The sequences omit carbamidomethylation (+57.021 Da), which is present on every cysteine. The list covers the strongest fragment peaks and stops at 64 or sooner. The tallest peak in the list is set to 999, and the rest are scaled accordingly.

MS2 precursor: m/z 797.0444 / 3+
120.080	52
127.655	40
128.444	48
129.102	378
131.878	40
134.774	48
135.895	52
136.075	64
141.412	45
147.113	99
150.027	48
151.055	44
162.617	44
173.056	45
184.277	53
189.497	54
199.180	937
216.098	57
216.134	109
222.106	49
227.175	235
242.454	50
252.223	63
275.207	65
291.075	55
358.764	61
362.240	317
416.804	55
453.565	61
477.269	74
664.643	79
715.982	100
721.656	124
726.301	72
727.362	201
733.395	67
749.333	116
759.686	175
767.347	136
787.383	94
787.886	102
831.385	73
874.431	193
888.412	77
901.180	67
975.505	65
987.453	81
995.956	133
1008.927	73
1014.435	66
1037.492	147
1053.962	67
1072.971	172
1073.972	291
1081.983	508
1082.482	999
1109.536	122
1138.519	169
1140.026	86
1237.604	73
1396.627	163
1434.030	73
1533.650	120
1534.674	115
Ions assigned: 1082.482 = y18(2+)+i | 199.180 = a2 | 1081.983 = y18(2+) | 129.102 = y1-H2O | 362.240 = y3 | 227.175 = b2 | 727.362 = y6 | 874.431 = y7 | 1072.971 = y18-H2O(2+) | 1138.519 = y19(2+) | 1396.627 = y11 | 1037.492 = y8 | 767.347 = y12(2+) | 995.956 = y16(2+) | 721.656 = y18(3+) | 216.134 = internal SK | 147.113 = y1 | 987.453 = y16-NH3(2+) | 888.412 = y14(2+) | 477.269 = y4 | 831.385 = y13(2+) | 1014.435 = b17(2+) | 975.505 = b9-H2O | 275.207 = y2 | 136.075 = imm. Y | 216.098 = internal NT | 120.080 = imm. F | 173.056 = internal GD
Potential peptides:
1) IIGDNTNKHCQAYFSYDSKK (confidence 99%)
Modified residues: only the fixed ones
Calculated monoisotopic mass: 2388.1168 Da
Precursor mass error: -2.3 ppm
Intensity explained: 67%
Observed mass: 2388.111 Da
Order not fixed by the main ion series: G3-D4, N5-T6, C10-A12, S15-Y16

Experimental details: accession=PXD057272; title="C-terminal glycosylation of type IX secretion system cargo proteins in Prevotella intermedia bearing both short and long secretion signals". This sample is of Prevotella intermedia ATCC 25611 = DSM 20706 origin. Conditions of this sample: strain: ATCC 25611; medium: brain-heart infusion and tryptic soy broth with hemin, vitamin K and cysteine; time: 24 h growth. The sample was digested using trypsin. Data were collected on Orbitrap Fusion Lumos.